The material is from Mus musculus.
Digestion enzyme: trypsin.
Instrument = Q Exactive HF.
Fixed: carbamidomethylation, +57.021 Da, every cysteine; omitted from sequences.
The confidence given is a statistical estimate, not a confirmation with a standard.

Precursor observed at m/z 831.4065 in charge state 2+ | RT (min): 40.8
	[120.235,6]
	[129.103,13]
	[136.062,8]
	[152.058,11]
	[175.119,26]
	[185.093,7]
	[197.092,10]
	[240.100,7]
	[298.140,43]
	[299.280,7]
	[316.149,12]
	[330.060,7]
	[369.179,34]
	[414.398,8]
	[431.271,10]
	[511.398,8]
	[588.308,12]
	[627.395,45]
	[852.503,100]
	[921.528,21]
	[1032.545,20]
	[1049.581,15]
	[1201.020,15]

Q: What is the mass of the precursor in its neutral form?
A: 1660.798 Da = 2 × (m/z − 1.00728).

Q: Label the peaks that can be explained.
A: y1 +R = 175.119 | y4 +AGK = 431.271 | y6 +PV = 627.395 | y8 +PQ = 852.503 | b3 +(+42.01)-ATT = 316.149 | y9-98 = 921.528 | y10-98 = 1049.581 | b2-18 = 197.092 | b3-18 = 298.140 | b4-18 = 369.179

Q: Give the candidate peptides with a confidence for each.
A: (+42.01)-ATTAQQS(+79.97)PQPVAGKR - 0.99

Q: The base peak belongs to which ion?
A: m/z 852.503 is y8: the last 8 residues (PQPVAGKR), charge 1+.

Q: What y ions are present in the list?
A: y1, y4, y6 and y8.

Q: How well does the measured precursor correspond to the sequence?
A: The m/z calculates to 831.4040, so the error is +3.0 ppm.

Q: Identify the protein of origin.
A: THUMP domain-containing protein 1 (Thumpd1, Q99J36), residues 2 to 16.